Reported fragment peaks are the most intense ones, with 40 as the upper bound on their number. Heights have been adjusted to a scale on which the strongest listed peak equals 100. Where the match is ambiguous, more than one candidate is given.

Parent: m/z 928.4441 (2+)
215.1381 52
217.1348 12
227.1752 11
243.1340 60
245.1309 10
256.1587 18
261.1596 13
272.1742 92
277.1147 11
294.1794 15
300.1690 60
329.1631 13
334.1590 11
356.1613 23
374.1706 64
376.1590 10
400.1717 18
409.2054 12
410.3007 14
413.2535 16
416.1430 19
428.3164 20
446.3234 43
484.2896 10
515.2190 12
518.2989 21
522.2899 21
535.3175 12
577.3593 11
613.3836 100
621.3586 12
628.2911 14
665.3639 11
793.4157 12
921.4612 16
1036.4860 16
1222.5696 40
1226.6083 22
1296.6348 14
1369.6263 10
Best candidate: ELMLFWDGQDVLDFK (99%)
Modified residues: none
Formula: C87H126N18O25S
Calculated mass: 1854.8862 Da
Mass error: -6.8 ppm
Source protein: Peroxisomal acyl-coenzyme A oxidase 3 (Acox3, Q63448)
Protein positions: 34-48
Stretches of unproven order: E1-L2, G8-D10, F14-K15
Marked peaks:
215.1381 52 a2
217.1348 12 unknown
227.1752 11 unknown
243.1340 60 b2
245.1309 10 unknown
256.1587 18 unknown
261.1596 13 unknown
272.1742 92 unknown
277.1147 11 unknown
294.1794 15 y2
300.1690 60 unknown
329.1631 13 unknown
334.1590 11 unknown
356.1613 23 b3-18
374.1706 64 b3
376.1590 10 unknown
400.1717 18 unknown
409.2054 12 y3
410.3007 14 unknown
413.2535 16 unknown
416.1430 19 unknown
428.3164 20 unknown
446.3234 43 unknown
484.2896 10 unknown
515.2190 12 unknown
518.2989 21 unknown
522.2899 21 y4
535.3175 12 unknown
577.3593 11 unknown
613.3836 100 unknown
621.3586 12 y5
628.2911 14 unknown
665.3639 11 unknown
793.4157 12 unknown
921.4612 16 y8
1036.4860 16 y9
1222.5696 40 y10
1226.6083 22 unknown
1296.6348 14 unknown
1369.6263 10 y11

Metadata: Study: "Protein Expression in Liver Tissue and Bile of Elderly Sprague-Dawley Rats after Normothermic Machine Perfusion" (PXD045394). Sample organism: Rattus norvegicus. Sample details: strain: Sprague-Dawley; material: liver tissue. The sample was digested using trypsin. Instrument: impact II.